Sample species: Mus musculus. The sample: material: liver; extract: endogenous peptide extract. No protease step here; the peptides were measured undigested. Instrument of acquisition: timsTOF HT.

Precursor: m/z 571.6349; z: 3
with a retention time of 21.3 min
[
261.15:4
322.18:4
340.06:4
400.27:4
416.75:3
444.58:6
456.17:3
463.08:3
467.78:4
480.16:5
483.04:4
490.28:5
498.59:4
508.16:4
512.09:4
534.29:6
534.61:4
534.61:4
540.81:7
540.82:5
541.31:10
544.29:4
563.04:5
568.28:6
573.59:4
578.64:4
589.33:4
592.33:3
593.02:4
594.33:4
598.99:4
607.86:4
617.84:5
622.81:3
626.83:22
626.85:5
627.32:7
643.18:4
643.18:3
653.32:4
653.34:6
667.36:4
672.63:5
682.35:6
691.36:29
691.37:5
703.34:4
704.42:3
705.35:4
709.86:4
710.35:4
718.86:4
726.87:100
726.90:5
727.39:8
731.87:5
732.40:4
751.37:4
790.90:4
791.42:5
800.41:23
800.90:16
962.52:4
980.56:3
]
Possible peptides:
#1 LFAEGDTPVPHARRF - confident, 99%
Modifications: none
Mass error: +2.0 ppm
Intensity explained: 47%
Backbone bonds with an ion: 7 of 14
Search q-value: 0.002
Protein match: Nicotinate-nucleotide pyrophosphorylase [carboxylating] (Qprt, Q91X91)
Measured neutral mass: 1711.883 Da
Residues whose order the peaks leave open: G5-D6, P8-R13, R14-F15
Marked peaks: 322.18 (y2), 490.28 (y8^2), 540.81 (y9^2), 626.83 (y11^2), 691.36 (y12^2), 726.87 (y13^2), 800.41 (y14^2), 962.52 (y8-NH3), 589.33 (y10-H2O^2), 682.35 (y12-H2O^2), 541.31 (y9^2 13C)